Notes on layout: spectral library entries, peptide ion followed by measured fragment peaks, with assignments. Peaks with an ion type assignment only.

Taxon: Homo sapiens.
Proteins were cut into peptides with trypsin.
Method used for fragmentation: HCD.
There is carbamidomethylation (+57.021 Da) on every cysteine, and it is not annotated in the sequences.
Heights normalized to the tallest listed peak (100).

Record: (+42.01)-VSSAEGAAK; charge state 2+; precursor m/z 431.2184
102.05, int 15 [imm(E)]
114.09, int 100 [a1]
129.10, int 41 [y1-18]
130.09, int 21 [y1-17]
147.11, int 41 [y1]
201.12, int 34 [a2]
211.11, int 9 [b2-18]
218.15, int 15 [y2]
229.12, int 18 [b2]
289.19, int 8 [y3]
346.21, int 19 [y4]
422.21, int 7 [p-18^2]
475.25, int 15 [y5]
546.29, int 20 [y6]
573.25, int 4 [b6]
633.32, int 67 [y7]
720.35, int 76 [y8]
Confidence in the match: confident, 99%

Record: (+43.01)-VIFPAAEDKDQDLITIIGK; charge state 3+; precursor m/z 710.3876
101.07, int 9 [imm(Q)]
102.06, int 8 [imm(E)]
115.09, int 48 [a1]
120.08, int 89 [imm(F)]
129.10, int 27 [y1-18]
130.09, int 8 [y1-17]
141.10, int 9 [int(PA-28)]
143.08, int 61 [b1]
147.11, int 19 [y1]
169.10, int 12 [int(PA)]
204.14, int 36 [y2]
215.14, int 9 [int(IT)]
228.17, int 10 [a2]
240.14, int 11 [int(PAA)]
256.17, int 100 [b2]
317.22, int 33 [y3]
369.18, int 9 [int(PAAE)]
403.23, int 10 [b3]
430.30, int 11 [y4]
484.20, int 9 [int(PAAED)]
531.35, int 19 [y5]
576.31, int 29 [y16^3]
625.34, int 10 [y17^3]
644.43, int 8 [y6]
779.92, int 19 [y14^2]
815.44, int 17 [y15^2]
863.97, int 85 [y16^2]
937.50, int 26 [y17^2]
Confidence in the match: confident, 99%

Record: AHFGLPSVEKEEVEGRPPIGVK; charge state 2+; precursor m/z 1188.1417
110.07, int 18 [imm(H)]
129.10, int 11 [y1-18]
209.10, int 57 [b2]
356.17, int 31 [b3]
413.19, int 57 [b4]
498.28, int 59 [a5]
526.28, int 100 [b5]
610.39, int 29 [y6]
809.43, int 8 [b8]
823.52, int 25 [y8]
925.51, int 27 [y17^2]
938.47, int 11 [b9]
952.56, int 10 [y9]
1010.56, int 16 [y19^2]
1051.63, int 12 [y10]
1066.57, int 7 [b10]
1084.09, int 48 [y20^2]
1152.62, int 10 [y21^2]
1179.14, int 16 [p-18^2]
1179.63, int 18 [p-17^2]
1180.67, int 9 [y11]
1309.71, int 13 [y12]
1437.81, int 14 [y13]
1552.77, int 8 [b14]
1566.85, int 16 [y14]
1752.95, int 6 [y16]
1850.01, int 84 [y17]
2020.12, int 8 [y19]
Confidence in the match: confident, 99%

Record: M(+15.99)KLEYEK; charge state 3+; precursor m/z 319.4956
129.10, int 57 [y1-18]
130.09, int 36 [y1-17]
136.08, int 84 [imm(Y)]
147.11, int 54 [y1]
195.11, int 12 [b3^2]
212.14, int 16 [b2-64]
220.11, int 10 [y3^2]
258.14, int 99 [y2-18]
276.16, int 27 [y2]
298.16, int 100 [p-64^3]
313.82, int 11 [p-17^3]
325.22, int 8 [b3-64]
389.22, int 9 [b3]
396.21, int 4 [y6-18^2]
396.71, int 5 [y6-17^2]
405.22, int 5 [y6^2]
439.22, int 58 [y3]
454.26, int 5 [b4-64]
550.25, int 37 [y4-18]
568.26, int 15 [y4]
Confidence in the match: confident, 98%